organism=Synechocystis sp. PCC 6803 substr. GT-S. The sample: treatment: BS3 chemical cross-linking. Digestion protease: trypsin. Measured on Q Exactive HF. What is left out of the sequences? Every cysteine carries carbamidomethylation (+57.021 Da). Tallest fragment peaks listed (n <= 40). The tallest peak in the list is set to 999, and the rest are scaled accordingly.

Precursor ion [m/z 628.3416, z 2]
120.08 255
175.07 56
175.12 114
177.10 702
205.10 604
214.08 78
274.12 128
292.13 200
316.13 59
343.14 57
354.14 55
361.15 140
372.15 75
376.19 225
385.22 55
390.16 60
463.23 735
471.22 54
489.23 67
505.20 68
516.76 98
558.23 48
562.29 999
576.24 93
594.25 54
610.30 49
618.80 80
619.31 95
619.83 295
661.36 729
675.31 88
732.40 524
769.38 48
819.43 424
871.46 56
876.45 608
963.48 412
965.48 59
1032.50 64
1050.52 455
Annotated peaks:
ion	m/z
y1	175.12
b7-H2O 2+	376.19
b3	385.22
prec-NH3 2+	619.83
b7	769.38
y8	871.46
Likeliest peptide: RVESPAELAQR
Confidence: 0.90
Modified residues: none | Molecular formula: C52H90N18O18 | Calculated mass: 1254.6680 Da | Precursor mass error: +0.5 ppm | Share of listed intensity explained: 9% | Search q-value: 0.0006 | Protein: Pyridine nucleotide-disulfide oxidoreductase domain-containing protein 2 (crtO, Q55808) | Position in protein: 462-472 | Taxon: Synechocystis sp. | Precursor neutral mass: 1254.669 Da | Order not fixed by the main ion series: R1-E3, S4-E7, L8-Q10